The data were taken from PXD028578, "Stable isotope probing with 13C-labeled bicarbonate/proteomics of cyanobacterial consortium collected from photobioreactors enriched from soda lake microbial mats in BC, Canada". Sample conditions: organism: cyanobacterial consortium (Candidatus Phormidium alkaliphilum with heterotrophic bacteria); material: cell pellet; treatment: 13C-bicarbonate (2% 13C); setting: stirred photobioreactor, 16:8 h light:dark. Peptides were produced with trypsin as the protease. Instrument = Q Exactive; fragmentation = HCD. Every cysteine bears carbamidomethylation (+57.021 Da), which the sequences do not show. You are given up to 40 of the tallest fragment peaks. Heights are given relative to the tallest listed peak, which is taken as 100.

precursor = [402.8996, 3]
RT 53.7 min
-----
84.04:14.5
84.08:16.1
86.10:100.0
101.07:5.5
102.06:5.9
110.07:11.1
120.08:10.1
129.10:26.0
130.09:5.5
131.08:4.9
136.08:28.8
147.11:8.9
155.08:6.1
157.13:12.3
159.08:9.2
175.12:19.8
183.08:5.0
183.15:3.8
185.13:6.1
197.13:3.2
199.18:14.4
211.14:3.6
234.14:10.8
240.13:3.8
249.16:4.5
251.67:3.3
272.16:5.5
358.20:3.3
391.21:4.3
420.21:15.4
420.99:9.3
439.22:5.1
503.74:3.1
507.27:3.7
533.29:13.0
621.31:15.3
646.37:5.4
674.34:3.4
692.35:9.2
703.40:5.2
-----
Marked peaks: 358.20 is y3 +PLE | 272.16 is y5 2+ +GK | 391.21 is y7 2+ +HT | 646.37 is b6-H2O | 703.40 is b7-H2O | 199.18 is a2 | 84.04 is Imm-E-H2O | 84.08 is Imm-K-NH3 | 86.10 is Imm-L/I | 101.07 is Imm-Q | 102.06 is Imm-E | 110.07 is Imm-H
Proposed sequence: LLAQHTGKPLE
Est. probability: 0.25
Runners-up: another sequence or form (confidence 0.75)
Precursor neutral mass: 1205.677 Da